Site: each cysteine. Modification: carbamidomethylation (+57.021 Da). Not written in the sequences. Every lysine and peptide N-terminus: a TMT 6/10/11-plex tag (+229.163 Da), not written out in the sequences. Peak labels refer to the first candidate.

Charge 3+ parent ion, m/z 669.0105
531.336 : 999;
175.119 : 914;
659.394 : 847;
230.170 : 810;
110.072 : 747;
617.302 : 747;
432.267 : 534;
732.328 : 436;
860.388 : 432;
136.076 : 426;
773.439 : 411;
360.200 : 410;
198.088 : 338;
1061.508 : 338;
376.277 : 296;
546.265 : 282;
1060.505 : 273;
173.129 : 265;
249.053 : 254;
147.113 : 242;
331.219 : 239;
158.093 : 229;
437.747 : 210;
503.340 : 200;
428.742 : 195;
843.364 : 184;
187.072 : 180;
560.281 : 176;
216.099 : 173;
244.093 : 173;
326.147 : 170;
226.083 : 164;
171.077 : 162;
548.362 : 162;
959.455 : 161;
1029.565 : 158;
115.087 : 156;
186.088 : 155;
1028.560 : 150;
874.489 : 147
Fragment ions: 175.12: y1, 360.20: y3, 546.27: y5, 617.30: y6, 732.33: y7, 860.39: y8, 959.46: y9, 1060.51: y10, 331.22: b1, 432.27: b2, 531.34: b3, 659.39: b4, 773.44: b5, 874.49: b6, 158.09: y1-NH3, 843.36: y8-NH3, 1028.56: b8-H2O, 503.34: a3, 186.09: internal-GQ, 187.07: internal-DA, 198.09: internal-NT-H2O, 216.10: internal-NT, 244.09: internal-QD, 230.17: cleaved tag, 1029.57: b8-H2O 13C, 1061.51: y10 13C
Leading candidate: TTVQNTATVQDAGEGQR (secure, 99%)
Formula: C78[13C]4H138N25[15N]O32 | Calculated mass: 2004.0075 Da | Error: +1.1 ppm | Intensity explained: 73% | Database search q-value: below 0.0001 | From protein: GM01519p (Pld3, Q9VIF2) | Residues: 20-36 | Protein's organism: Drosophila melanogaster | Residues the ladder does not order: G13-E14, G15-Q16

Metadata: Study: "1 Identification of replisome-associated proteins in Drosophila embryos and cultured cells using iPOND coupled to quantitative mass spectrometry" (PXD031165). The analysed material came from Drosophila melanogaster. Sample details: extract: iPOND streptavidin pull-down of EdU-labelled nascent chromatin; multiplexed conditions: EdU pulse and thymidine chase replicates. Proteins were cut into peptides with trypsin. Fragmentation by HCD.